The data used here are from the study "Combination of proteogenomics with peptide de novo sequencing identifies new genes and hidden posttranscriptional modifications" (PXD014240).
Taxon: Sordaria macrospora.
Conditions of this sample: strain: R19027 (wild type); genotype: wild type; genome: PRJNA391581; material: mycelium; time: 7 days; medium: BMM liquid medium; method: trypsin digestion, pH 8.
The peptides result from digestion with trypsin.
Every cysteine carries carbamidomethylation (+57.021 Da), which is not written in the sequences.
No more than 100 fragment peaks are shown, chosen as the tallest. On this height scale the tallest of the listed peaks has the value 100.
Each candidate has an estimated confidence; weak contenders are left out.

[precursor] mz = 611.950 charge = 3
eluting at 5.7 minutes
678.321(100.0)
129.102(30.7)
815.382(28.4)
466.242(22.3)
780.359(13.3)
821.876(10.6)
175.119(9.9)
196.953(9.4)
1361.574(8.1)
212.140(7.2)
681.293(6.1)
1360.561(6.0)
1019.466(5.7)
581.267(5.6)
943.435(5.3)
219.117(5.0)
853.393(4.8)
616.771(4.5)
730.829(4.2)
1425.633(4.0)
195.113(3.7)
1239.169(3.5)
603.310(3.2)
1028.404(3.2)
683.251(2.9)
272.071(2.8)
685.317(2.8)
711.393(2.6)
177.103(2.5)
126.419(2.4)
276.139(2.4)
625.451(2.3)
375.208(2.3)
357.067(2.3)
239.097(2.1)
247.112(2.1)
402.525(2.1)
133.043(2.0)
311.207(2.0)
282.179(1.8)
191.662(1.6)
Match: KM[Oxidation]VVECQQHPDYQR (almost certain, 99%)
Share of listed intensity explained: 63% | From protein: DNA ligase (SMACR_00082, A0A8S8ZKB7) | Location: 321-334
Peak annotations: imm. C(cam) 133.043, y1 175.119, b2-CH4SO 212.140, internal-M[Oxidation]V-CO 219.117, internal-M[Oxidation]V 247.112, b2 276.139, b3-CH4SO 311.207, b3 375.208, y3 466.242, y4 581.267, b5 603.310, y5 678.321, y6 815.382, y7 943.435, b8 1019.466, y10 1360.561, y10 iso1 1361.574